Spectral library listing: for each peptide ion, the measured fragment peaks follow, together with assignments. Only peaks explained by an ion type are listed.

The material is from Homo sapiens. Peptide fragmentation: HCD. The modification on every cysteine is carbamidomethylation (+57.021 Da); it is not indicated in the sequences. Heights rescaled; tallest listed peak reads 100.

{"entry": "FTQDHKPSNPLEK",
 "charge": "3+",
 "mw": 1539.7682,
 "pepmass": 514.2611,
 "peaks": [[110.07,17,"H immonium"],[120.08,100,"F immonium"],[129.10,36,"y1-H2O"],[130.09,19,"y1-NH3"],[147.11,30,"y1"],[221.13,39,"a2"],[244.09,11,"QD internal"],[249.12,12,"b2"],[253.09,11,"DH internal"],[258.14,15,"y2-H2O"],[266.16,18,"HK internal"],[276.15,10,"y2"],[299.13,10,"PSN internal"],[392.71,9,"y7++"],[486.29,25,"y4"],[525.29,11,"y9++"],[525.79,12,"y9++ 13C"],[638.32,18,"y11-NH3++"],[687.36,10,"y6"],[697.36,13,"y12++"],[784.42,80,"y7"],[912.52,9,"y8"]]}
Reliability: 99%